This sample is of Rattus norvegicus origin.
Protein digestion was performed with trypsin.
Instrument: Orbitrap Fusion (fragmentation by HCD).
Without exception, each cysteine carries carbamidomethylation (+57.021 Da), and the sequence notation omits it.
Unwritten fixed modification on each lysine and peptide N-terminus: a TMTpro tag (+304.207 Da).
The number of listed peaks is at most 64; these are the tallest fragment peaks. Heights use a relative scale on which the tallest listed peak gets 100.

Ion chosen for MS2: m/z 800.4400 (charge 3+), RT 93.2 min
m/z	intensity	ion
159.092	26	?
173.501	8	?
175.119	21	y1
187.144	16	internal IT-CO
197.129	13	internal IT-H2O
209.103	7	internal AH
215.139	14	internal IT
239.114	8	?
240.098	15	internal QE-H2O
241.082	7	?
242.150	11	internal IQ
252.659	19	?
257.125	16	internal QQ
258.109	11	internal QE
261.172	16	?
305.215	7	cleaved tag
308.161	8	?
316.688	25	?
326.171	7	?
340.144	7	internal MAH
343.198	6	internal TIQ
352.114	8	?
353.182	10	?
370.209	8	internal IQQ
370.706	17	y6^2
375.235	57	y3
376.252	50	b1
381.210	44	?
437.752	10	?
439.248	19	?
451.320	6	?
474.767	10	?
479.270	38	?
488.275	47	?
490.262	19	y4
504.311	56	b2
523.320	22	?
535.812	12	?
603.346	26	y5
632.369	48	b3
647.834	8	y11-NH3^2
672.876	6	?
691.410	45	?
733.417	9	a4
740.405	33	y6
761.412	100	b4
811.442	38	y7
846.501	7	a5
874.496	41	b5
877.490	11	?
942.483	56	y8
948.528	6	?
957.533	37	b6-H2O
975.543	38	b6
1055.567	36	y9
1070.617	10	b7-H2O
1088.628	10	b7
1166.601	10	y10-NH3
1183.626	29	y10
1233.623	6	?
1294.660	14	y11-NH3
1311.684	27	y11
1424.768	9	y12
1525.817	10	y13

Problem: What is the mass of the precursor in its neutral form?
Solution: Multiplying (m/z − 1.00728) by 3 gives a neutral mass of 2398.298 Da.

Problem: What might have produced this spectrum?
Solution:
  AQQEITIQQLMAHLDSIR (prob. 99%)